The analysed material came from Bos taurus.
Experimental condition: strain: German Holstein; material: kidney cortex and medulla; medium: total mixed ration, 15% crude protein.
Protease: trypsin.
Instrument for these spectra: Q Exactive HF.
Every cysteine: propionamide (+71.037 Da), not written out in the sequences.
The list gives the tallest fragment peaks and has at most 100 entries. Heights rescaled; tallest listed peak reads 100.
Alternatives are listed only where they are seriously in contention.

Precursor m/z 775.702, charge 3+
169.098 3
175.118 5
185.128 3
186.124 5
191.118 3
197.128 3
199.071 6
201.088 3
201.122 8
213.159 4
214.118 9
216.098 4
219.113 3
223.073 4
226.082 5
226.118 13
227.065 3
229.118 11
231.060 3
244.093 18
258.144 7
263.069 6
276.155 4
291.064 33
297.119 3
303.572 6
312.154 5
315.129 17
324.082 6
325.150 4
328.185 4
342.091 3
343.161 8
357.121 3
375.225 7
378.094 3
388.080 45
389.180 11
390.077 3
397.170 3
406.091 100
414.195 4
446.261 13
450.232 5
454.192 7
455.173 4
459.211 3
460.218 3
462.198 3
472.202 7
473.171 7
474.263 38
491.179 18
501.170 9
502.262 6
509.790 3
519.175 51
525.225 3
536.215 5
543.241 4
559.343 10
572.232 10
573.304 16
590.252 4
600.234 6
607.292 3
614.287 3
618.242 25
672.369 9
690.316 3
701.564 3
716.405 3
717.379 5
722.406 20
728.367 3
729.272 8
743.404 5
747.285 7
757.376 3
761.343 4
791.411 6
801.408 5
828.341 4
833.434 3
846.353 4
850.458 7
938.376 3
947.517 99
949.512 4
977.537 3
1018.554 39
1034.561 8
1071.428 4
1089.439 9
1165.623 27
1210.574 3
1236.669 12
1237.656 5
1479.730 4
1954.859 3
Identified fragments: y2 +EK 276.155 | y3 +V 375.225 | y4 +A 446.261 | y5 +L 559.343 | y6 +Y 722.406 | y7 +Q 850.458 | y8 +P 947.517 | y8²⁺ 474.263 | y9 +A 1018.554 | y10 +F 1165.623 | y11 +A 1236.669 | b2 +[Formyl]-DM[Oxidation] 291.064 | b3 +D 406.091 | b4 +L 519.175 | b5 +V 618.242 | b6 +E 747.285 | b7 +V 846.353 | b9 +NE 1089.439 | y2-H2O 258.144 | y7-NH3 833.434 | b2-CH4SO 227.065 | b3-CH4SO 342.091 | b3-H2O 388.080 | b4-CH4SO 455.173 | b5-H2O 600.234 | b6-H2O 729.272 | b7-H2O 828.341 | b9-H2O 1071.428 | a2 263.069 | a3 378.094 | a4 491.179 | a5 590.252 | AP internal 169.098 | LA internal 185.128 | VN-CO internal 186.124 | AF-CO internal 191.118 | EA internal 201.088 | DL-CO internal 201.122 | LV internal 213.159 | VN internal 214.118 | NE-CO internal 216.098 | AF internal 219.113 | NE-H2O internal 226.082 | PQ internal 226.118 | DL internal 229.118 | NE internal 244.093 | NEA-H2O internal 297.119 | NEA internal 315.129 | EVN-H2O internal 325.150 | DLV internal 328.185 | EVN internal 343.161 | PQY internal 389.180 | VNEA internal 414.195 | APQY internal 460.218 | NEAF internal 462.198 | EVNE internal 472.202 | PQYL internal 502.262 | PQYLA internal 573.304 | PQYLAV internal 672.369
Best match: [Formyl]-DM[Oxidation]DLVEVNEAFAPQYLAVEK (very likely)
Elemental formula: C103H157N23O36S
Theoretical neutral mass: 2324.0882 Da
Bond coverage: 16 of 19
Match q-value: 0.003
Source protein: 3-ketoacyl-CoA thiolase, mitochondrial (ACAA2, Q3T0R7)
Observed mass: 2324.084 Da